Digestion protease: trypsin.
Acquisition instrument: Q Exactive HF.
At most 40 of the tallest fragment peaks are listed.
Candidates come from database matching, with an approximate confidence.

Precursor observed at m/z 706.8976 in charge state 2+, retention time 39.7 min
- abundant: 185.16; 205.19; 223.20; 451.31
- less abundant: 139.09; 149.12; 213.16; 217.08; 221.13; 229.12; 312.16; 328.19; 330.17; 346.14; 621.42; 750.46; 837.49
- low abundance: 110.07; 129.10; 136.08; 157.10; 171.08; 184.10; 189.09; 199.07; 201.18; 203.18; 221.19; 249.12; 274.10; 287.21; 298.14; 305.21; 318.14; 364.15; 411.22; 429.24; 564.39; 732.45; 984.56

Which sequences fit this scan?
VLDTFSEGLK[iTRAQ8plex] [99%]

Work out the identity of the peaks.
y(1) 451.31 | y(2) 564.39 | y(3) 621.42 | y(4) 750.46 | y(5) 837.49 | y(6) 984.56 | b(2) 213.16 | b(3) 328.19 | b(4) 429.24 | y(4)-H2O 732.45 | b(4)-H2O 411.22 | a(2) 185.16 | int(DT-CO) 189.09 | int(DT-H2O) 199.07 | int(DT) 217.08 | int(TF-CO) 221.13 | int(LD) 229.12 | int(TF) 249.12 | int(SEG) 274.10 | int(LDT-H2O) 312.16 | int(LDT) 330.17

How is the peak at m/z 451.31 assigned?
At m/z 451.31: y(1), corresponding to the last residue (K), charge 1+.

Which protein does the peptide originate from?
Hemoglobin fetal subunit beta (P02082), residues 66 to 75 (shared; other genes: 4).